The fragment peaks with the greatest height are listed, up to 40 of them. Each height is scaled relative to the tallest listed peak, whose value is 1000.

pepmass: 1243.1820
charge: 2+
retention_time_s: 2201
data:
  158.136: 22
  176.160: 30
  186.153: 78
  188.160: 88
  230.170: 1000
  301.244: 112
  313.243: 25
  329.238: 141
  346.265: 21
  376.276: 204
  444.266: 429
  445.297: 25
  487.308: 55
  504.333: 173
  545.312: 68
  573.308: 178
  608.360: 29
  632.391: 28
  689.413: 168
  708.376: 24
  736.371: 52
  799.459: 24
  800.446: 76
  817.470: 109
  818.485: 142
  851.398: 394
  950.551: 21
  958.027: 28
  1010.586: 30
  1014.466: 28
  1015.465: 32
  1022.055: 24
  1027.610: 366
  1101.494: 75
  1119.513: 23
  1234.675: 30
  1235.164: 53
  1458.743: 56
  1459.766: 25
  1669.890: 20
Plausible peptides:
  [+229.1629]-VDEYDYSK[+229.1629]PIQGQQK[+229.1629] | 99%
Share of listed intensity explained: 86%
Bond coverage: 13 of 14
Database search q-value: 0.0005
From protein: Succinate dehydrogenase [ubiquinone] flavoprotein subunit, mitochondrial (Sdha, Q8K2B3)
Location: 601-615
Observed mass: 2484.349 Da
Residues whose order the peaks leave open: P9-I10
Annotated peaks: tag ion (230.17), a1 (301.24), b1 (329.24), y1 (376.28), b2 (444.27), int SK[+229.1629] (445.30), y2-NH3 (487.31), y2 (504.33), a3 (545.31), b3 (573.31), int YSK[+229.1629] (608.36), y3 (632.39), y4 (689.41), a4 (708.38), b4 (736.37), y5-NH3 (800.45), y5 (817.47), b5 (851.40), y7-NH3 (1010.59), b6 (1014.47), b6 isotope (1015.47), y7 (1027.61), b7 (1101.49), p-NH3++ (1234.68), b8 (1458.74)

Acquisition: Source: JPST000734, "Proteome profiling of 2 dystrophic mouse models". This one is from Mus musculus. Conditions of this sample: strain: C57BL/6 background; material: tibialis anterior muscle; health: mixed: healthy and Duchenne muscular dystrophy models; multiplexed genotypes: wild type, mdx, mdx52 (3 mice each); fraction: IEF fraction 52. Digestion enzyme: trypsin. Precursors were fragmented using HCD; instrument: Q Exactive.